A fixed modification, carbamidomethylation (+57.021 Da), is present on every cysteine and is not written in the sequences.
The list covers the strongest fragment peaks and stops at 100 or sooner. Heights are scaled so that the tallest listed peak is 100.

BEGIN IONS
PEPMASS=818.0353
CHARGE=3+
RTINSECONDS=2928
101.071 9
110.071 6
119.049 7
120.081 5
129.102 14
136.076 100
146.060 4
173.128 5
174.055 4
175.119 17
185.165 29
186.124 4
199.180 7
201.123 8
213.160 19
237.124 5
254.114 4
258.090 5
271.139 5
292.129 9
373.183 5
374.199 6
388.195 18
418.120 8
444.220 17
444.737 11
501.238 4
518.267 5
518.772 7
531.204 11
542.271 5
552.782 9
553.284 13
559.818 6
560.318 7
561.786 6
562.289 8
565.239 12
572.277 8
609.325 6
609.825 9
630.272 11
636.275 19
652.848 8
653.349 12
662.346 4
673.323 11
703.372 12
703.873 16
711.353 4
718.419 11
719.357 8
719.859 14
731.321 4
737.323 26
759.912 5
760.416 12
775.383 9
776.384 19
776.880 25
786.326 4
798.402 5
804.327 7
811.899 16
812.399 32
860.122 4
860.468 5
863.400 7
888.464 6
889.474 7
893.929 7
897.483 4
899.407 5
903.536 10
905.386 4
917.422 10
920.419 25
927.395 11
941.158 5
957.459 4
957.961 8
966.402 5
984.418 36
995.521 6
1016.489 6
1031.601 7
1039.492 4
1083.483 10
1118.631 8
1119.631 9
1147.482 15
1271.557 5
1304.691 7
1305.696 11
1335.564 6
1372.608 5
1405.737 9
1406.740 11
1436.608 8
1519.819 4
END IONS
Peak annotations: 175.12 is y1+ +R, 565.24 is y4+ +NM[+15.9949]E, 636.28 is y5+ +A, 737.32 is y6+ +T, 927.40 is y7+ +W[+3.9949], 984.42 is y8+ +G, 1147.48 is y9+ +Y, 1335.56 is y11+ +ST, 1436.61 is y12+ +T, 213.16 is b2+ +LV, 917.42 is b8+, 1016.49 is b9+ +V, 501.24 is y4-CH4SO+, 572.28 is y5-CH4SO+, 673.32 is y6-CH4SO+, 863.40 is y7-CH4SO+, 920.42 is y8-CH4SO+, 966.40 is y8-H2O+, 1083.48 is y9-CH4SO+, 1271.56 is y11-CH4SO+, 1372.61 is y12-CH4SO+, 786.33 is b7-H2O+, 899.41 is b8-H2O+, 185.17 is a2+, 418.12 is internal PCC, 531.20 is internal PCCI, 630.27 is internal PCCIV, 731.32 is internal PCCIVT, 136.08 is immonium Y
Candidate: LVSSPCCIVTSTYGW[+3.9949]TANM[+15.9949]ER
How sure: 90%
Modifications: oxidation to kynurenine on W15 and oxidation on M19 | Elemental formula: C102H162N28O36S3 | Calculated mass: 2451.0869 Da | Precursor mass error: -1.1 ppm | Explained intensity: 42% | Bond coverage: 11 of 20 | Protein's organism: Homo sapiens | Stretches of unproven order: L1-V2, S3-I8, S11-T12, N18-E20

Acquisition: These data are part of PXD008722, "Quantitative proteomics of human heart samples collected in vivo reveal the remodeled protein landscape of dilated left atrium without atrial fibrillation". The origin of the sample is Homo sapiens. Sample details: material: right atrium biopsy; clinical group: mitral valve regurgitation; fraction: 5. The protease used was trypsin. Fragment spectra were generated by HCD and measured on Q Exactive.